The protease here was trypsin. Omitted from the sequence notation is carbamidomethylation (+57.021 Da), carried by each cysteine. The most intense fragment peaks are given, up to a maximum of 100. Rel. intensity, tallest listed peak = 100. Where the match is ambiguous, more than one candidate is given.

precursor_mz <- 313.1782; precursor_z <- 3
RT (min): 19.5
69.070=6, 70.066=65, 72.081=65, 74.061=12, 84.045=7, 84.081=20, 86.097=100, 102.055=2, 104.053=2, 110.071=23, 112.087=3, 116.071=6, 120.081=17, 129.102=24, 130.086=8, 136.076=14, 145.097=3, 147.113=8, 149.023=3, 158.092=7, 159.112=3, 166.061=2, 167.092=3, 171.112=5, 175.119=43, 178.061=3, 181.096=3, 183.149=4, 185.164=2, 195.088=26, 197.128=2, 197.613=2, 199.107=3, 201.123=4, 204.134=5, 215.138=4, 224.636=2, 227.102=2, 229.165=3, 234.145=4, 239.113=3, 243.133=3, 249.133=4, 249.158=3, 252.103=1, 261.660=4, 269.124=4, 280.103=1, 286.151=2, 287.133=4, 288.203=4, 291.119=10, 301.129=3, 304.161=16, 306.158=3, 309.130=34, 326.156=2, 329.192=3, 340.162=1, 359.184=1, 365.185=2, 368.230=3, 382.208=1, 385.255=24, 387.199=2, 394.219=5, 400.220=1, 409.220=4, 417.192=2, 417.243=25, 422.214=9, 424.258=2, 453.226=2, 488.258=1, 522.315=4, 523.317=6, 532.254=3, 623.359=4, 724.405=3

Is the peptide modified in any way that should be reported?
The answer is no.

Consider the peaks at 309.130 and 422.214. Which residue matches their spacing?
The gap is 113.084, which matches leucine or isoleucine (L/I), residue mass 113.084.

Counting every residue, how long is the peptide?
8 amino acid residues.

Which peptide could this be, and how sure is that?
GHNIVIER
Match probability: 0.99

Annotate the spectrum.
imm V = 72.08, imm E-18 = 84.05, imm L/I = 86.10, imm E = 102.06, imm H = 110.07, imm R-17 = 112.09, y1-17 = 158.09, a2 = 167.09, y1 = 175.12, b2 = 195.09, IE-28 internal = 215.14, IE internal = 243.13, y2-18 = 286.15, y2-17 = 287.13, b3-18 = 291.12, y2 = 304.16, b3 = 309.13, b7^2 = 382.21, a4 = 394.22, y3-17 = 400.22, y3 = 417.24, b4 = 422.21
Probably mixed in: LPTTHPIR, 3+, precursor 312.19. Ions: y2 = 288.20, y3 = 385.26, y4 = 522.32, y5 = 623.36, y6 = 724.41